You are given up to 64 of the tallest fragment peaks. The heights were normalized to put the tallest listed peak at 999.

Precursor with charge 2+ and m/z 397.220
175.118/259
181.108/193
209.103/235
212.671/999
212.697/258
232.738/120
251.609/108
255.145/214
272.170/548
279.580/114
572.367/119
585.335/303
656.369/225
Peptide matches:
#1 HAPEIAR 0.95
Molecular formula: C34H56N12O10
Backbone bonds with an ion: 3 of 6
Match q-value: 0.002
From protein: Atrial natriuretic peptide receptor 2 (NPR2, P20594)
Organism: Homo sapiens
Observed mass: 792.425 Da
Residues whose order the peaks leave open: P3-A6
Fragment matches: 175.118 (y1), 181.108 (a2), 209.103 (b2), 585.335 (y5), 656.369 (y6)

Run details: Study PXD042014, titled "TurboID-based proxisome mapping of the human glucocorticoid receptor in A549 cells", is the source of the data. In terms of species, the sample is from Homo sapiens. Recorded for this sample: strain: A549; material: cells; extract: streptavidin pull-down of biotinylated proteins. Enzyme used for proteolysis: trypsin. Mass spectrometer Q Exactive HF, fragmentation HCD.